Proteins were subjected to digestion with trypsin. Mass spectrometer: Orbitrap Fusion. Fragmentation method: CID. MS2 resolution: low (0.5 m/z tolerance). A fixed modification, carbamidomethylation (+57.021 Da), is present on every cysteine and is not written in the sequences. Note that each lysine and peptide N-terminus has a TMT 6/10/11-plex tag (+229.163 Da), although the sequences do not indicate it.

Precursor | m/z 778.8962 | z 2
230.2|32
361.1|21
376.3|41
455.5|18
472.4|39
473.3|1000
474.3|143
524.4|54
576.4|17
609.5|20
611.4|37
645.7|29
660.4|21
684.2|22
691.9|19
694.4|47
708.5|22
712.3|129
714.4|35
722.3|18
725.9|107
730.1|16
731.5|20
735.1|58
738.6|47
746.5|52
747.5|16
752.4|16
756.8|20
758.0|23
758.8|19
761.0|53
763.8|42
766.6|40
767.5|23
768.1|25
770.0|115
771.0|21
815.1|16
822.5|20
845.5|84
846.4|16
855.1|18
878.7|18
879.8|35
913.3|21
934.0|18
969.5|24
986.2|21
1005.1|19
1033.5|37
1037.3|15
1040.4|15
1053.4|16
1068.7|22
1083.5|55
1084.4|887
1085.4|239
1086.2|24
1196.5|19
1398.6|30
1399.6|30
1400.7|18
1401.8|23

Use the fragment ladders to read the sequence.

A precursor at m/z 778.8962 with charge 2+ means a neutral mass of 1555.778 Da.

y series, read from the C-terminus, beginning at water plus a proton (19.018):
y1 376.3: +357.3 = K(+229.16)
y2 473.3: +97.0 = P
y(n) 845.5: +372.2 = a gap consistent with W + W
y(n) 1033.5: +188.0 = a gap that fits G + M, or S + T (order open)
Interval from the last y ion to the full peptide (MH+): 523.3 = a gap that fits F + F, or F + M(+15.99), or M + Y, or M(+15.99) + M(+15.99), after taking off the terminal +229.16 (order open)

b series read N-terminus first; origin at a proton (1.007):
b1 361.1: +360.1 = M with the terminal +229.16
b2 524.4: +163.3 = Y
b3 611.4: +87.0 = S
b4 712.3: +100.9 = T
b6 969.5: +257.2 = a gap that fits A + W, or C(+57.02) + P, or E + Q, or R + T (order open)
b7 1084.4: +114.9 = D
MH+ less water exceeds the last b ion by 454.4, corresponding to a gap that fits K(+229.16) + P (order open)

That gives MYST<257.2>DPK; these steps do not settle the rest.

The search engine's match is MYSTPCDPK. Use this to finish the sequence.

257.2: PC(cam), 257.083 by calculation
The peptide's calculated mass is 1555.778 Da.

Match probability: 0.99
Fragment annotation: 361.1 b1, 376.3 y1, 473.3 y2, 474.3 y2 13C, 524.4 b2, 611.4 b3, 694.4 b4-H2O, 712.3 b4, 770.0 prec-H2O++, 845.5 y5, 846.4 y5 13C, 969.5 b6, 1033.5 y7, 1084.4 b7, 1085.4 b7 13C